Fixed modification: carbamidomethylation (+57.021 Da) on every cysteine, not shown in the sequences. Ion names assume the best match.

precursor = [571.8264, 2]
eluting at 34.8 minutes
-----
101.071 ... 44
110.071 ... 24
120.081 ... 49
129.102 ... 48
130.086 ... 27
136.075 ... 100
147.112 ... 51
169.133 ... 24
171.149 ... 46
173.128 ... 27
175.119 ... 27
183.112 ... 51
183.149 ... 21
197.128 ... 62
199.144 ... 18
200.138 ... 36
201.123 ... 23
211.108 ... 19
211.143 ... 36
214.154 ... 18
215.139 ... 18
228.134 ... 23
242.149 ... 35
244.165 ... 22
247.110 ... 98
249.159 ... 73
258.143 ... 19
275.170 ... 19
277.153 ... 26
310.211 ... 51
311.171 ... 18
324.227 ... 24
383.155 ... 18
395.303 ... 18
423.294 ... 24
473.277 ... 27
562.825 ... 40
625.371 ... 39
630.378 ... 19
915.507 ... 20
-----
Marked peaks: 147.112 y1, 275.170 y2, 630.378 y5, 915.507 y8, 228.134 b2, 129.102 y1-H2O, 130.086 y1-NH3, 258.143 y2-NH3, 211.108 b2-NH3, 383.155 b4-NH3, 101.071 a1, 200.138 a2, 562.825 parent-H2O 2+
Leading candidate: QVDGLEILQK
Posterior probability: 90%
Formula: C50H87N13O17; Theoretical neutral mass: 1141.6343 Da; Error: +3.5 ppm; Intensity explained: 28%; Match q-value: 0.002; Observed mass: 1141.638 Da

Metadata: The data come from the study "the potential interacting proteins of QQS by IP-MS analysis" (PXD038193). Sample species: Arabidopsis thaliana. The study looks for proteins that interact with QQS in Arabidopsis anthers at flower stages 12-15. Anthers from plants overexpressing tagged QQS (35S:QQS-Flag or 35S:QQS-GFP) and from wild type were immunoprecipitated with anti-FLAG or anti-GFP and analysed by MS. Wild type serves as the background control for each tag. Anthers at flower stages 12-15 were collected; proteins were immunoprecipitated via the FLAG or GFP tag and analysed by LC-MS/MS on an LTQ instrument. The digestion used trypsin. For these measurements the instrument was LTQ and fragmentation was done by HCD.